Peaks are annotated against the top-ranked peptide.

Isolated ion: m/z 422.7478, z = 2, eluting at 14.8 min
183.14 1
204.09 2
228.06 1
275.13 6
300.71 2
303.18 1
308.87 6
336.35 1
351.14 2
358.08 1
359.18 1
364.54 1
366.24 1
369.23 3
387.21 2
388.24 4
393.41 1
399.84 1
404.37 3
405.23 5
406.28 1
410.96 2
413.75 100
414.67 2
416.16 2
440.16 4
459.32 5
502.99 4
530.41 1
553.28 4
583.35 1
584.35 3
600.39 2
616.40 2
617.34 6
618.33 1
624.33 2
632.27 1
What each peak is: 275.13 y(3) +AGK, 388.24 y(4) +L, 459.32 y(5) +A, 617.34 y(7) +SA, 369.23 b(4)-NH3, 440.16 b(5)-NH3, 553.28 b(6)-NH3, 624.33 b(7)-NH3, 413.75 p-H2O²⁺, 618.33 y(7) 13C
Likeliest peptide: QVSAALAGK
Probability correct: 0.99
Elemental formula: C36H65N11O12
Calculated monoisotopic mass: 843.4814 Da
Intensity explained: 71%
Cleavages seen: 4 of 8
Order taken from the database: Q1-V2, S3-A4, A7-K9

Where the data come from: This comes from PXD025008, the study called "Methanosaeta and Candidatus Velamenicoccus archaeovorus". Sample details: run type: fraction series; organism: Methanosaeta and Candidatus Velamenicoccus archaeovorus (enrichment culture); material: cells; medium: methanogenic medium with limonene as carbon source; extract: 10 000 S pellet (10kS cells); fraction: gel slice 02. Protease used: trypsin. Fragmentation: CID; instrument: LTQ Orbitrap Velos. Fragment m/z values are accurate only to about 0.5.